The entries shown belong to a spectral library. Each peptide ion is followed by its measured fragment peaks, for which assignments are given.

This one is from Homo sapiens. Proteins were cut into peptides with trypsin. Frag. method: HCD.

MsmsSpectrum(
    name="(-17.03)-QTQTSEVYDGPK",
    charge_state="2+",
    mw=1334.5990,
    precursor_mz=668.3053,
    mz=np.array([359.0283, 301.1872, 442.1935, 678.3497, 807.3900, 579.2787, 894.4246, 323.1353, 429.0900, 511.2177, 356.0702, 361.0256, 493.2071, 355.0706, 294.9509, 341.0184, 297.1194, 213.0874, 640.2582, 424.1851, 341.1468, 416.2124, 448.3165, 506.4002, 330.1144, 149.0445, 337.9862, 371.8904, 357.6755, 212.1019, 222.1110, 211.4413, 193.4487, 128.0704, 203.3118, 176.4728, 141.7295]),
    rel=np.array([999, 799, 768, 682, 663, 641, 607, 570, 539, 444, 246, 234, 233, 213, 198, 189, 186, 153, 148, 145, 140, 140, 116, 114, 107, 104, 103, 103, 101, 99, 95, 88, 79, 79, 76, 75, 70]),
    label=["", "y3", "b4", "y6", "y7", "y5", "y8", "b3-H2O", "", "b5-H2O", "", "", "", "", "", "", "", "b2", "b6-H2O", "b4-H2O", "b3", "y4", "", "", "", "", "", "", "", "", "", "", "", "", "", "", ""]
)
ID confidence: 99%

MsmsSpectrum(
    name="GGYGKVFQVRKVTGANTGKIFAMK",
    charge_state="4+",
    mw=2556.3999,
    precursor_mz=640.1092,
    mz=np.array([129.1025, 136.0760, 609.3429, 186.1239, 147.1130, 130.0864, 635.8550, 496.2598, 794.4612, 278.1527, 636.1063, 120.0809, 760.7737, 699.0646, 910.9949, 919.5043, 349.1883, 562.2987, 666.3770, 635.6066, 660.3864, 688.0547, 775.4395, 463.2330, 895.5107, 332.1978, 755.4267, 612.2912, 631.3546, 686.3483, 737.4294, 650.3636, 831.9582, 674.3774, 682.0502, 611.5959, 841.4824, 929.4999, 785.4164, 541.2199, 571.3184, 987.5770, 376.1498, 611.8447, 999.5609, 233.1652, 431.1088, 261.1610, 742.0964, 544.2946, 378.1554, 840.9626, 693.3964, 975.5504, 815.4655, 668.3732, 741.7704, 774.9357, 1009.5677, 329.1920, 592.6596, 666.0444, 749.4271, 335.1358]),
    rel=np.array([999, 780, 376, 368, 329, 284, 252, 240, 239, 221, 213, 193, 190, 189, 186, 185, 177, 167, 147, 141, 135, 128, 125, 117, 117, 117, 116, 114, 113, 111, 109, 108, 107, 107, 101, 97, 93, 92, 91, 91, 89, 88, 88, 88, 87, 86, 83, 79, 77, 62, 55, 54, 54, 53, 52, 52, 51, 51, 50, 50, 49, 49, 48, 48]),
    label=["y1-H2O", "immonium Y", "y5", "internal GK", "y1", "y1-NH3", "precursor-NH3^4", "y4", "y7", "y2", "precursor-NH3^4 iso1", "immonium F", "", "y19^3", "b18^2", "", "y3", "b6", "", "precursor-H2O^4", "b12^2", "b20^3", "", "b5", "y8", "internal IFA", "", "", "", "", "y6", "b19^3", "b16^2", "", "", "y22^4", "", "", "", "", "", "", "", "y22^4 iso1", "", "internal IF-CO", "", "internal IF", "", "b6-H2O", "", "", "", "", "", "", "y20^3", "b15^2", "", "", "", "y18^3", "", "b4"]
)
ID confidence: 99%

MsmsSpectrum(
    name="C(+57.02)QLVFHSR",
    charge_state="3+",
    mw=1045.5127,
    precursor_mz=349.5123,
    mz=np.array([120.0814, 86.0972, 110.0718, 546.2799, 262.1512, 399.2107, 175.1190, 133.0434, 200.1094, 116.0169, 273.6437, 178.0648, 341.2248, 435.2383, 185.1655, 84.0816, 144.0118, 102.0013, 274.1877, 645.3472, 323.1778, 500.3568, 307.4980, 201.1238, 84.0453, 289.0972, 402.1800, 88.0224, 434.7449, 161.0383, 379.7205, 387.2732, 181.0614, 101.0061, 332.1603, 197.1286, 244.1660, 219.1511, 343.5069, 136.0761, 335.1493, 129.0667, 154.0979, 272.0719, 307.8281, 147.1130, 155.0811, 116.0714, 465.2524, 199.0533, 271.0866, 183.0757, 322.8255, 655.3250, 811.8826, 88.0400, 385.1547, 963.0615, 141.1029, 161.0920, 112.0876, 252.9558, 129.1022, 257.1406]),
    rel=np.array([999, 978, 671, 668, 626, 570, 396, 390, 378, 377, 373, 338, 328, 298, 254, 238, 192, 186, 169, 167, 159, 158, 154, 153, 141, 140, 137, 119, 117, 114, 112, 111, 110, 108, 103, 67, 59, 58, 57, 56, 55, 54, 52, 51, 48, 45, 43, 40, 40, 39, 39, 38, 37, 37, 36, 36, 36, 36, 35, 35, 34, 33, 33, 32]),
    label=["immonium F", "immonium L/I", "immonium H", "y4", "y2", "y3", "y1", "a1", "y3^2", "", "y4^2", "", "", "y7-NH3^2", "", "", "", "", "", "y5", "y5^2", "", "", "", "immonium Q-NH3", "b2", "b3", "", "y7-H2O^2", "", "y6^2", "", "", "", "", "", "", "", "precursor-H2O^3", "", "", "", "", "b2-NH3", "", "", "", "", "", "", "b2-H2O", "", "", "", "", "", "b3-NH3", "", "", "", "immonium R-NH3", "", "", ""]
)
ID confidence: 99%

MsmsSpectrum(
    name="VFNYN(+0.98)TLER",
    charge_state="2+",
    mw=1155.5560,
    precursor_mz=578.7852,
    mz=np.array([910.4236, 219.1489, 518.2936, 888.4744, 633.3185, 796.3854, 241.1542, 247.1438, 303.1481, 269.1495, 827.4615, 173.1285, 471.2914, 175.1186, 460.7601, 1057.4943, 262.1189, 702.4173, 361.1855, 250.1182, 893.4000, 459.2921, 282.1093, 529.3467, 519.2896, 215.1388, 213.1593, 143.1181, 252.1792, 852.4586, 213.0867, 417.2463, 416.2620, 1040.4880, 171.0765, 455.2145, 839.3994, 509.3552, 785.4189, 563.2855, 390.1700, 201.1233, 326.1686, 331.1442, 890.5170, 616.2968, 190.0642, 657.4083, 556.3041, 197.1286, 249.0932, 567.3094, 254.1512, 187.1441, 183.1120, 329.1819, 941.4977, 481.2675, 624.3341, 711.3696, 969.4750, 155.1275, 824.4543, 638.3522]),
    rel=np.array([999, 897, 881, 671, 652, 440, 440, 375, 331, 328, 238, 229, 223, 216, 215, 186, 179, 178, 162, 160, 158, 148, 138, 128, 121, 91, 89, 86, 84, 83, 83, 79, 78, 78, 77, 75, 74, 74, 70, 69, 67, 66, 66, 65, 65, 64, 64, 64, 60, 59, 58, 58, 58, 58, 55, 55, 54, 53, 53, 52, 52, 52, 51, 50]),
    label=["y7", "a2", "y4", "", "y5", "y6", "", "b2", "", "", "", "", "", "y1", "", "y8", "internal FN", "", "b3", "", "y7-NH3", "", "", "", "", "internal TL", "", "", "", "", "", "y3", "", "", "", "", "", "", "", "", "", "", "", "", "", "y5-NH3", "", "", "", "internal TL-H2O", "", "", "", "internal TL-CO", "", "", "", "", "", "", "", "", "", ""]
)
ID confidence: 99%